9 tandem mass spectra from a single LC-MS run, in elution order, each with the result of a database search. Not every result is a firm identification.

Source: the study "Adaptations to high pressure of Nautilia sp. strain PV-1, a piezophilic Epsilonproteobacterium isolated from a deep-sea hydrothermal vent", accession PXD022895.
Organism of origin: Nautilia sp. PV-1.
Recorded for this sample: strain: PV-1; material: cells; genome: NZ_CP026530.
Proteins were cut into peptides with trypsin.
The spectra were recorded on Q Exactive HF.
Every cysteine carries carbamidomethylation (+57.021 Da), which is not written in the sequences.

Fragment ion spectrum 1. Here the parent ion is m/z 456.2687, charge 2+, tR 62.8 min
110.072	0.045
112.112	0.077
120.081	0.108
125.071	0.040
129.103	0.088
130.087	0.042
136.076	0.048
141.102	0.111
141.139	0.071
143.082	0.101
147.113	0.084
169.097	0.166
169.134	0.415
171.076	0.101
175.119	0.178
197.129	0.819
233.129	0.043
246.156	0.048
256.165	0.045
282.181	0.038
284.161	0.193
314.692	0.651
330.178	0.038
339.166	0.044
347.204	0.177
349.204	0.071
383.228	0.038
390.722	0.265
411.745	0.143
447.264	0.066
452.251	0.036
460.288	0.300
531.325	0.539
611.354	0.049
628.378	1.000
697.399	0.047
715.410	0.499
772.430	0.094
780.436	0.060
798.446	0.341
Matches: {"[Delta:H(2)C(2)]-IGSPALTAR": "weak"}
What each peak is:
628.378,y6+
197.129,b2+
314.692,y6++
531.325,y5+
715.410,y7+
169.134,a2+
460.288,y4+
284.161,b3+
175.119,y1+
347.204,y3+
169.097,internal PA
141.102,internal PA-CO
772.430,y8+
112.112,a1+
349.204,y7-H2O++
447.264,precursor-H2O++
611.354,y6-NH3+
246.156,y2+
697.399,y7-H2O+
256.165,a3+
330.178,y3-NH3+
383.228,internal PALT
282.181,internal PAL
452.251,b5+

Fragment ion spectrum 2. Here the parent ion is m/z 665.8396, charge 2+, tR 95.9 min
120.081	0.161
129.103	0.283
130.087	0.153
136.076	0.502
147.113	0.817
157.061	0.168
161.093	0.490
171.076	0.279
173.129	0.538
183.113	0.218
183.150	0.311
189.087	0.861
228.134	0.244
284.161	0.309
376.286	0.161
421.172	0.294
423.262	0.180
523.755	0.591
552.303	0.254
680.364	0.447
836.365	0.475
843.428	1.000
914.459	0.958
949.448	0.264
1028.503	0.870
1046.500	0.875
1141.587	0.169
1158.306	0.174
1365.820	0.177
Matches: {"TSLNAYQEYIK as its M+1 isotope": "very strong"}
What each peak is:
843.428,y6+
914.459,y7+
1028.503,y8+
189.087,b2+
147.113,y1+
136.076,imm(Y)
161.093,a2+
680.364,y5+
284.161,b3-H2O+
421.172,internal YQE
129.103,y1-H2O+
171.076,b2-H2O+
552.303,y4+
228.134,internal LN
423.262,y3+
1141.587,y9+
130.087,y1-NH3+

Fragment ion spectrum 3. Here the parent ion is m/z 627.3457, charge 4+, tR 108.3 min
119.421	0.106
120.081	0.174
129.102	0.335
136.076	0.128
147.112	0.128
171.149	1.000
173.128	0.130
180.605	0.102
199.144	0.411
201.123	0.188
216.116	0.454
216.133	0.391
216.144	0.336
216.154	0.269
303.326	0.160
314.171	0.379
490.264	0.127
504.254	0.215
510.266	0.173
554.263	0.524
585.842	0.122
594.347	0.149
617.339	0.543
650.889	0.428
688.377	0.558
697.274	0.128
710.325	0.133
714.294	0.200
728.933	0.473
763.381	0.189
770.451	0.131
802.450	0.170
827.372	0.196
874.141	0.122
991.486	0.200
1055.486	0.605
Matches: none found

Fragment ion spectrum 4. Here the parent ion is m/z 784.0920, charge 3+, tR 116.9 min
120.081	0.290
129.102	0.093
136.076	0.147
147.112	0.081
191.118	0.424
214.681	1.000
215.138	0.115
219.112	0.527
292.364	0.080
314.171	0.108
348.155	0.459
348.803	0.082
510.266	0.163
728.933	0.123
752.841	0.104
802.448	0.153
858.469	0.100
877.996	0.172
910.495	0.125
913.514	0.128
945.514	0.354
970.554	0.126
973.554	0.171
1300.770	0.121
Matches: not identified

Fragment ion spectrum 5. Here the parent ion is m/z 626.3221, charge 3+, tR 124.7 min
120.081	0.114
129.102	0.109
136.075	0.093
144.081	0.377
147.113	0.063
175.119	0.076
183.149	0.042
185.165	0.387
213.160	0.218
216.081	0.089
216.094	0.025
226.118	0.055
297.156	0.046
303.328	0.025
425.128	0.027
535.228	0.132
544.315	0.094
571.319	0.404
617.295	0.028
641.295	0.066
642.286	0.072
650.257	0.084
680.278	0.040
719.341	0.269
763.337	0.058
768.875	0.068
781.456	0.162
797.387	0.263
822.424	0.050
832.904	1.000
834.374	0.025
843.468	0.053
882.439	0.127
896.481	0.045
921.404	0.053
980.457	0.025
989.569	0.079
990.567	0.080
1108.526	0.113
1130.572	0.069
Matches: no confident match

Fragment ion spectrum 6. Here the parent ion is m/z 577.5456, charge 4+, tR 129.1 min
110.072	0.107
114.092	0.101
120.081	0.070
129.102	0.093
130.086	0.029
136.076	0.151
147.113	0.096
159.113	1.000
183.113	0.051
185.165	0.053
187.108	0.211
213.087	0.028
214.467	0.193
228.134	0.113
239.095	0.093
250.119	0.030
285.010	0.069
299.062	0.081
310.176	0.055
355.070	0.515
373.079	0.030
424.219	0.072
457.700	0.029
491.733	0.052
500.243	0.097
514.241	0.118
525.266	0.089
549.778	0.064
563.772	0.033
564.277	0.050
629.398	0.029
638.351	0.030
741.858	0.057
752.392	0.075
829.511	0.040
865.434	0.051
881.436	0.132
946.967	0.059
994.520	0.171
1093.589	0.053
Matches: {"SVLNYGHTFGHVIENLTNYK as its M+1 isotope": "very strong"}
What each peak is:
159.113,a2+
187.108,b2+
994.520,y8+
136.076,imm(Y)
881.436,y7+
228.134,internal LN
110.072,imm(H)
147.113,y1+
129.102,y1-H2O+
525.266,y4+
752.392,y6+
424.219,y3+
120.081,imm(F)
946.967,y16++
310.176,y2+
1093.589,y9+
865.434,y15++
638.351,y5+
130.086,y1-NH3+

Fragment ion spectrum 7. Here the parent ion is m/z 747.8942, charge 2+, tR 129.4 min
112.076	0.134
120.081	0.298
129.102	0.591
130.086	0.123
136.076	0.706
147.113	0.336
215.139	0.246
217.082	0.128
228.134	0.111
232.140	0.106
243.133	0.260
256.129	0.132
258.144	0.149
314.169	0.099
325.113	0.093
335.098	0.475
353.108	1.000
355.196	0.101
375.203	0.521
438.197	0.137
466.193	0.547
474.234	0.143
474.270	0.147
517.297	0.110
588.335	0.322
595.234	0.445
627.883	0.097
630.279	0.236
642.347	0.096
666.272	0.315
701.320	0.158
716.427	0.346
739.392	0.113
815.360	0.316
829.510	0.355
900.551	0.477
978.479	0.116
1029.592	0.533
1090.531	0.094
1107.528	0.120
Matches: {"GGSEIEALKAELQK + a sodium ion in place of a proton (+21.982 Da) (site open)": "strong"}
What each peak is:
353.108,b4+
129.102,y1-H2O+
466.193,b5+
1029.592,y9+
900.551,y8+
335.098,b4-H2O+
595.234,b6+
829.510,y7+
716.427,y6+
147.113,y1+
588.335,y5+
666.272,b7+
243.133,internal IE
215.139,internal IE-CO
258.144,y2-NH3+
438.197,a5+
130.086,y1-NH3+
1107.528,b11+
978.479,b10+
517.297,y4+
314.169,internal IEA
325.113,a4+

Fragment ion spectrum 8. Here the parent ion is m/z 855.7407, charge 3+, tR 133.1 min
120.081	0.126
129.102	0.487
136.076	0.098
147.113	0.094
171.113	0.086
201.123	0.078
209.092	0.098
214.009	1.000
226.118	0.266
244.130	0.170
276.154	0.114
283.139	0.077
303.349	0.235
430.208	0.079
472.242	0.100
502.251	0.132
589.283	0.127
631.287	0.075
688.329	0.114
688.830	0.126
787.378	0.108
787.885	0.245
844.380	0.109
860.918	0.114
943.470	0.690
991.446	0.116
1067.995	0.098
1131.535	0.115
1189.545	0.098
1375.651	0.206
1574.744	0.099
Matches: {"DKWGDIEFPTPFGMPEKSPEEK as its M+1 isotope": "very strong"}
What each peak is:
943.470,y8+
129.102,y1-H2O+
226.118,b2-H2O+
787.885,y14++ M+1
1375.651,y12+
244.130,b2+
502.251,y4+
589.283,y5+
688.830,y12++ M+1
120.081,imm(F)
991.446,b8+
1131.535,y10+
688.329,y12++
276.154,y2+
860.918,y15++
844.380,b7+
787.378,y14++
472.242,y8++
1067.995,y19++
1189.545,b10+
147.113,y1+
430.208,b3+
631.287,y11-NH3++

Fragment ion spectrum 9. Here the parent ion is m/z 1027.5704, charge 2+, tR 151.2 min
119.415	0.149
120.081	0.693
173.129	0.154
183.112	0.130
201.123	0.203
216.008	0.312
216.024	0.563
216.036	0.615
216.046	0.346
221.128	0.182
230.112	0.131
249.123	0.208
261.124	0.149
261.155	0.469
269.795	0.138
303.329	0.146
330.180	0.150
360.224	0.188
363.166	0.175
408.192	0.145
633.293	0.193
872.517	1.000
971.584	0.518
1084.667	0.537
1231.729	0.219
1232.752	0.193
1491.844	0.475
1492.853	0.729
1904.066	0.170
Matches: {"VMFANPYFLVGQTLLVNK": "strong"}
What each peak is:
872.517,y8+
1492.853,y13+ M+1
120.081,imm(F)
1084.667,y10+
971.584,y9+
1491.844,y13+
261.155,y2+
1231.729,y11+
360.224,y3+
261.124,internal PY
408.192,internal PYF
230.112,internal QT